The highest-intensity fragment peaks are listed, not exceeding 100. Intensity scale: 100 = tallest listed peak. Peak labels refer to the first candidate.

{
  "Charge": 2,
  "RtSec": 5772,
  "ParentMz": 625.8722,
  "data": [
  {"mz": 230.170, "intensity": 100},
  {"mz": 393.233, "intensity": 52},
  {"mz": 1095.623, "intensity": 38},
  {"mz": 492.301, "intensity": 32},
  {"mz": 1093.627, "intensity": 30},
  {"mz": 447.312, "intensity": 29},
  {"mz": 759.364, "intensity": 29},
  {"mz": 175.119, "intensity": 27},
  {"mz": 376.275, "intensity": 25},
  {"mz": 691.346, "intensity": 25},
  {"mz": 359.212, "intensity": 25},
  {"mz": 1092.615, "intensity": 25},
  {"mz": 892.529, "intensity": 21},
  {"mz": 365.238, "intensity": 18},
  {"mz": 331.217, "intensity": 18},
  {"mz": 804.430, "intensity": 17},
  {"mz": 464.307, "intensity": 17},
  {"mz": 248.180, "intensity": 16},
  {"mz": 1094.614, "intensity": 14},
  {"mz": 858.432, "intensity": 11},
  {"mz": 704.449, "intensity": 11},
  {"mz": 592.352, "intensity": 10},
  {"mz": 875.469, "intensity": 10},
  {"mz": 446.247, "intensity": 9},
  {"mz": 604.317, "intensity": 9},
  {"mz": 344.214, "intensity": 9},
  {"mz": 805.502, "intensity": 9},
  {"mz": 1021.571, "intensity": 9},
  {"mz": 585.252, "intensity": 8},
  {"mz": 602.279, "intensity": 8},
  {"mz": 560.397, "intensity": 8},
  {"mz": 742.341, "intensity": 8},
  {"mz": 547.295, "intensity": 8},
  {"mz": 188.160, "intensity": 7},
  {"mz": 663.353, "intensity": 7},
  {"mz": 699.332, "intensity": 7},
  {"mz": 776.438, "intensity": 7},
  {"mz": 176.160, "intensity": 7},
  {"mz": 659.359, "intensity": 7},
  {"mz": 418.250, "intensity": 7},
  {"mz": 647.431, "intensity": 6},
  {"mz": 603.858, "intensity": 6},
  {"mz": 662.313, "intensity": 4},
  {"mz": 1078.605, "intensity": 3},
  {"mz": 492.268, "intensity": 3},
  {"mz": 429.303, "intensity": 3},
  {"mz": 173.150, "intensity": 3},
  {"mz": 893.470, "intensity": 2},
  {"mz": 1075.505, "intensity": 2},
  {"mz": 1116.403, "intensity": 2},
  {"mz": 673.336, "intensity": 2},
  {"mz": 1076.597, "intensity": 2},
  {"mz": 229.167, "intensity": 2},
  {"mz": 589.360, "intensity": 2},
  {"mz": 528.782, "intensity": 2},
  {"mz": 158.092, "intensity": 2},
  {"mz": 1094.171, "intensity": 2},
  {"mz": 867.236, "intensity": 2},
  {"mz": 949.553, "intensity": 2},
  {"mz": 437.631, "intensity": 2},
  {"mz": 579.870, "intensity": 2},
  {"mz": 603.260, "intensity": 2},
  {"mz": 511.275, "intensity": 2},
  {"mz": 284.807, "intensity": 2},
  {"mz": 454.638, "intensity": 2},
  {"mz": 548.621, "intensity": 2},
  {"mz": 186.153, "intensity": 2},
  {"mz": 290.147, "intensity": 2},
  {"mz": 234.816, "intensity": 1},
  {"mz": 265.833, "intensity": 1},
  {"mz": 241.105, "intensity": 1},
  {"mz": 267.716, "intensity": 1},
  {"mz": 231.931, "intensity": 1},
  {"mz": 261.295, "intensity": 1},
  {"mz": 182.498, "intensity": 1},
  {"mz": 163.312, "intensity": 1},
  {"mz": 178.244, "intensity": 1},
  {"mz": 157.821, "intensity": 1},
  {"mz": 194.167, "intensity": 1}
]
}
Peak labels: 376.28 y1; 447.31 y2; 560.40 y3; 647.43 y4; 704.45 y5; 805.50 y6; 892.53 y7; 359.21 b1; 446.25 b2; 547.30 b3; 604.32 b4; 691.35 b5; 804.43 b6; 875.47 b7; 429.30 y2-H2O; 344.21 y5-NH3++; 673.34 b5-H2O; 331.22 a1; 418.25 a2; 663.35 a5; 776.44 a6; 230.17 cleaved tag
Candidate peptides:
- [TMT6plex]-ESTGSIAK[TMT6plex], very strong, 99%
Modifications: a TMT 6/10/11-plex tag on the N-terminus and a TMT 6/10/11-plex tag on K8
Formula: C48[13C]8H97N11[15N]2O18
Intensity explained: 45%
Cleavages seen: 7 of 7
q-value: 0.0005
Protein: Fructose-bisphosphate aldolase A (ALDOA, P04075)
Residues: 35-42
Organism: Homo sapiens
Neutral mass: 1249.730 Da

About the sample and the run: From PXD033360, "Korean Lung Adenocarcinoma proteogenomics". Source species: Homo sapiens. Recorded for this sample: material: lung tissue; clinical group: never-smoker lung adenocarcinoma without EGFR or ALK alteration; extract: tryptic peptides, high-pH reversed-phase fraction, global proteome; fraction: 10. Proteins were cut into peptides with trypsin. Recorded with HCD fragmentation (instrument: Q Exactive).